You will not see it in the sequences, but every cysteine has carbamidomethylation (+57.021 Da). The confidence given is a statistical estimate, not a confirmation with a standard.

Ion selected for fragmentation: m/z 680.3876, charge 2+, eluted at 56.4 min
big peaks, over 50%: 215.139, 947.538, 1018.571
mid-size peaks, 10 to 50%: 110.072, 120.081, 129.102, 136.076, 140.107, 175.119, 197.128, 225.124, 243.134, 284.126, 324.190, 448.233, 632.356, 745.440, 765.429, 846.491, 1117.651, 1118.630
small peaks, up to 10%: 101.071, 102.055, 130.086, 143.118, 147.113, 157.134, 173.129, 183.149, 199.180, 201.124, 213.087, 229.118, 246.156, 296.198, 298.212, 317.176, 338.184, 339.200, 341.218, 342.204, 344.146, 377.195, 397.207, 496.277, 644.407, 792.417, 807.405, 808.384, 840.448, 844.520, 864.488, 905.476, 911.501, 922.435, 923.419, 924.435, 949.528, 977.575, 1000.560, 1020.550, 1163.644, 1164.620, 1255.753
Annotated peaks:
175.119 y1
246.156 y2
377.195 y3
448.233 y4
632.356 y5
745.440 y6
846.491 y7
947.538 y8
1018.571 y9
1117.651 y10
243.134 b2
342.204 b3
1000.560 y9-H2O
225.124 b2-H2O
324.190 b3-H2O
496.277 b5-H2O
102.055 a1
215.139 a2
298.212 LK(prop) internal
Best candidate: ELVATTLK(prop)AMAR
Estimated confidence: 90%
Chemical formula: C59H106N16O18S
Intensity explained: 62%
Source protein: Ribosome biogenesis protein RLP24 (RLP24, Q07915)
Location: 84-95
Protein's organism: Saccharomyces cerevisiae

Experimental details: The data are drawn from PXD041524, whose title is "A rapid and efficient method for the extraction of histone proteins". The sample derives from Saccharomyces cerevisiae. The proteins were cleaved with trypsin. Source instrument: Q Exactive HF.